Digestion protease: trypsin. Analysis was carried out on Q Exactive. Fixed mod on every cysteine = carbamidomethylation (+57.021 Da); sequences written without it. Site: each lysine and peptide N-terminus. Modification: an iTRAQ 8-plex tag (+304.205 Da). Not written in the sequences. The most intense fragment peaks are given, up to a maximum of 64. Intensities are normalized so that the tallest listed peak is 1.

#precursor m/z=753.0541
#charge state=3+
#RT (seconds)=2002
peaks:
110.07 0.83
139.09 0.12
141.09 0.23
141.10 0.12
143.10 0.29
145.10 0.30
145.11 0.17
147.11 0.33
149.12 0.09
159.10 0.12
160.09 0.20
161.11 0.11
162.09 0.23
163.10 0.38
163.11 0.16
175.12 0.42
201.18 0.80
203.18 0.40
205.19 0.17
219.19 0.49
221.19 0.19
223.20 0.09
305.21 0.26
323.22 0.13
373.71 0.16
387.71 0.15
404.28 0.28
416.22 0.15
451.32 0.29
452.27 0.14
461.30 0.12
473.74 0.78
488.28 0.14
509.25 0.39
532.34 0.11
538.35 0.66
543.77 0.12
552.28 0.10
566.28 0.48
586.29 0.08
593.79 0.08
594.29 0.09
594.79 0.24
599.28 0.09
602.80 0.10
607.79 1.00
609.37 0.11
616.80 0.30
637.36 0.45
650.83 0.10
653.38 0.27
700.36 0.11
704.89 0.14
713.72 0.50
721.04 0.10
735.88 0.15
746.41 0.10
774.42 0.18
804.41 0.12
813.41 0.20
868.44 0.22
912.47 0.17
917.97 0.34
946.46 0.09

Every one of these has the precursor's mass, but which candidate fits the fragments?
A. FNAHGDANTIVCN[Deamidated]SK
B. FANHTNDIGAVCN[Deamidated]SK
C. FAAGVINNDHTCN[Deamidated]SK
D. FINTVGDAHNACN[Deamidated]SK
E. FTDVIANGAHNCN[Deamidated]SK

(A)

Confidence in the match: almost certain
Assigned peaks: y1 +K = 451.32 | y2 +S = 538.35 | y3 +N[Deamidated] = 653.38 | y4 +C = 813.41 | y5 +V = 912.47 | b3 +FNA = 637.36 | b4 +H = 774.42 | b4++ = 387.71 | b5++ +G = 416.22 | b6 +D = 946.46 | b6++ = 473.74 | b7++ +A = 509.25 | b8++ +N = 566.28 | b9++ +T = 616.80 | b9-H2O++ = 607.79 | a3 = 609.37 | imm. H = 110.07